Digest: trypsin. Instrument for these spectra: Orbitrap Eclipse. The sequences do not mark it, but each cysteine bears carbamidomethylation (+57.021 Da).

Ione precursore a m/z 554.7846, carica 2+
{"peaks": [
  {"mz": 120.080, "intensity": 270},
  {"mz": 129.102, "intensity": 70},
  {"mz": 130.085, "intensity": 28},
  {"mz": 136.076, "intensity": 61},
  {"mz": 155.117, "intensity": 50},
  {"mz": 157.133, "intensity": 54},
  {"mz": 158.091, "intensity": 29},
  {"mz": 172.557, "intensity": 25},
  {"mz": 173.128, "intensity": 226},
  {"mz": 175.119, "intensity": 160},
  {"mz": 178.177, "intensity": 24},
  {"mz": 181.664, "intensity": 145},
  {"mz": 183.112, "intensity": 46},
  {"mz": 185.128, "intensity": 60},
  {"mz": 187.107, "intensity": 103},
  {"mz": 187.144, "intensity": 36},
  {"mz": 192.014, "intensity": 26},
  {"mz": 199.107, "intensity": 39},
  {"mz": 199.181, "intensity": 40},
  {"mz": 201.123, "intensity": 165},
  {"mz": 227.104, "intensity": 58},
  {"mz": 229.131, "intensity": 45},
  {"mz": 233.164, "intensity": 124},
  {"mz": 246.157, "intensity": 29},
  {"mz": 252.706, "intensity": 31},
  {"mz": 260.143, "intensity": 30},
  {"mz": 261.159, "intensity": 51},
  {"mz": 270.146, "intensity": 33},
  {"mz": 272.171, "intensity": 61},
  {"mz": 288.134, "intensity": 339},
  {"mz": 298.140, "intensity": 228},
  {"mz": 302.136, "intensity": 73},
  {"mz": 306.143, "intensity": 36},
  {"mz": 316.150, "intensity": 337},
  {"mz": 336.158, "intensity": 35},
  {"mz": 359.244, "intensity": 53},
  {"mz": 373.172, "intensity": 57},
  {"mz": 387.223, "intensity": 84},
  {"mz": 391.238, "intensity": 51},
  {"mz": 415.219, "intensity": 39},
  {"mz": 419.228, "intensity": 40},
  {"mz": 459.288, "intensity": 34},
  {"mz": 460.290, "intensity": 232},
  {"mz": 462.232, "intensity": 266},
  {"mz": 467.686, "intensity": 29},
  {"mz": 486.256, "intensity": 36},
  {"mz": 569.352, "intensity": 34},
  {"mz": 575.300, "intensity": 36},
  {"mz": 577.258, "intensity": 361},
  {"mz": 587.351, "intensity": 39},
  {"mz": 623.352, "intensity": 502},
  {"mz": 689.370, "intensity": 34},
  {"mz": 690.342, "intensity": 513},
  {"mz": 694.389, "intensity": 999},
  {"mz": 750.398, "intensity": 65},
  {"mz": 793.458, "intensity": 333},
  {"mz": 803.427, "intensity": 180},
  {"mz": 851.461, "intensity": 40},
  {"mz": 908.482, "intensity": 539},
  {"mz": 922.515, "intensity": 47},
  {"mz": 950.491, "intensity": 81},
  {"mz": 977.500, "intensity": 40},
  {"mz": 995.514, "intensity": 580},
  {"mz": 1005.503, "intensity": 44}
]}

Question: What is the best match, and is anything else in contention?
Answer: GTFIIN(deam)GTER
Reliability: 99%

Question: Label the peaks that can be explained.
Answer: y1 (175.119); y4 (462.232); y5 (577.258); y6 (690.342); y7 (803.427); y8 (950.491); b3 (306.143); b4 (419.228); y1-NH3 (158.091); b3-H2O (288.134); Imm-F (120.080)